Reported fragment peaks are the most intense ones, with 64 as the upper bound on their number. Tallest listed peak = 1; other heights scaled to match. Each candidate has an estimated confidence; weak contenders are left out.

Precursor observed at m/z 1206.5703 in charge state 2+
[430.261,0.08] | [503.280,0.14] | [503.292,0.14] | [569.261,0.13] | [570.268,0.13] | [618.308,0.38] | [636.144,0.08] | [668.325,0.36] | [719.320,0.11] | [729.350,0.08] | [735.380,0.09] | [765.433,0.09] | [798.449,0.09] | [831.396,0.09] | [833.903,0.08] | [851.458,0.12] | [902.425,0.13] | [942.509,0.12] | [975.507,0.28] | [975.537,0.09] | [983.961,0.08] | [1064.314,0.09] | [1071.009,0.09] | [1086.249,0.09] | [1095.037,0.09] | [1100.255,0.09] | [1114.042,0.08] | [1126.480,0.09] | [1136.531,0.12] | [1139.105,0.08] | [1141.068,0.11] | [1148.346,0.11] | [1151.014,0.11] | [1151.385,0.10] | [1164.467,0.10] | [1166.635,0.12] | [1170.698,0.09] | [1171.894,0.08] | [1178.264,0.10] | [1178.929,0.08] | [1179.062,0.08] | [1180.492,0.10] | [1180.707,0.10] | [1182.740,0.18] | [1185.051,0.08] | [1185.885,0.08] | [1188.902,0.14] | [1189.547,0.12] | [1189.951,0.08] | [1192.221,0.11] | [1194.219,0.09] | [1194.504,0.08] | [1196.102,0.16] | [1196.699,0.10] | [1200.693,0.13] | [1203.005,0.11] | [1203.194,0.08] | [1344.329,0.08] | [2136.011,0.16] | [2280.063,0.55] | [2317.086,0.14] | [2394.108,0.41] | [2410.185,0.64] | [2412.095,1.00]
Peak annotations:
- 2280.063: b18
- 618.308: y5
- 668.325: b5
- 975.507: y8
- 503.280: y4
- 902.425: b7
- 569.261: b4
- 831.396: b6
Ranking: {"IYEYVYAQEDYPFIDKLEN": "99%"}
Mods: none
Monoisotopic mass: 2411.1209 Da
Mass error: +2.1 ppm
Matched intensity: 22%
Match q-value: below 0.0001
Source protein: Pyruvate dehydrogenase E1 component subunit alpha (pdhA, A0A3M7LD74)
Species: Chryseobacterium nematophagum
Neutral mass: 2411.126 Da
Order not fixed by the main ion series: I1-Y4, Q8-Y11, P12-I14, K16-E18

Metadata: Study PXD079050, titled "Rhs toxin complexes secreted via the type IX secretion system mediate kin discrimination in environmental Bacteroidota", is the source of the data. The sample derives from Chryseobacterium nematophagum. Sample conditions: material: culture supernatant (secreted proteins); time: overnight culture; extract: TCA precipitation. The proteins had been digested by trypsin. The instrument used was timsTOF HT.